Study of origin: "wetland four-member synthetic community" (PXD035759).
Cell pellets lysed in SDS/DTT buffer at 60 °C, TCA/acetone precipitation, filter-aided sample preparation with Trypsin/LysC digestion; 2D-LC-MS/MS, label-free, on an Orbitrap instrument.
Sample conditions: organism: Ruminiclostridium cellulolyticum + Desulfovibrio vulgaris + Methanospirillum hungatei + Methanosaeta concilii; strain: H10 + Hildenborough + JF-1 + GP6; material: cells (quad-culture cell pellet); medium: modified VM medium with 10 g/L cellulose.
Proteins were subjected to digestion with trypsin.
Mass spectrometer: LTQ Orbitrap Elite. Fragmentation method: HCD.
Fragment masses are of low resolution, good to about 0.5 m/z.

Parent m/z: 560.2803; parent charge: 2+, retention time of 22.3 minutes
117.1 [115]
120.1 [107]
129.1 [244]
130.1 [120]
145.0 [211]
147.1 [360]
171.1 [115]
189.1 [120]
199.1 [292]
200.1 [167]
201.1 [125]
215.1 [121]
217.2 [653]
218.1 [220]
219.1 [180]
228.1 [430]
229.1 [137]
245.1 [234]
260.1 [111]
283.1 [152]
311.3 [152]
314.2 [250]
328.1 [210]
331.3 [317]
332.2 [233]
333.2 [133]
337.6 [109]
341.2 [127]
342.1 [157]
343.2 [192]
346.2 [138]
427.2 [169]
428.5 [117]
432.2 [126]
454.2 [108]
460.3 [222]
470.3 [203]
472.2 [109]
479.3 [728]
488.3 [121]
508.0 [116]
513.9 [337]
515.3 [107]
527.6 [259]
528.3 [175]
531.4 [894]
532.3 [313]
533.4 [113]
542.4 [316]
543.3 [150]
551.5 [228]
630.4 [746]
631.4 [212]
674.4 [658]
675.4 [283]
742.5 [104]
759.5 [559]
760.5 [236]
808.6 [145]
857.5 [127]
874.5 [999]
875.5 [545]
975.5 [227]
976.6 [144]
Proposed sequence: GSTDEVAEALK
Confidence: high
Other candidates: none found
Modified residues: none | Calculated monoisotopic mass: 1118.5455 Da | Precursor error: +0.5 ppm | Intensity explained: 48% | Bonds covered: 9 of 10 | Protein match: Band 7 protein (Ccel_1361, B8I1B7) | Protein positions: 175-185 | Species: Ruminiclostridium cellulolyticum
Peak identities: 117.1 (a2) | 129.1 (y1-H2O) | 145.0 (b2) | 147.1 (y1) | 228.1 (b3-H2O) | 260.1 (y2) | 314.2 (y3-NH3) | 331.3 (y3) | 343.2 (b4-H2O) | 460.3 (y4) | 472.2 (b5-H2O) | 488.3 (y9²⁺) | 531.4 (y5) | 532.3 (y5 13C) | 551.5 (prec-H2O²⁺) | 630.4 (y6) | 631.4 (y6 13C) | 759.5 (y7) | 760.5 (y7 13C) | 874.5 (y8) | 875.5 (y8 13C) | 975.5 (y9) | 976.6 (y9 13C)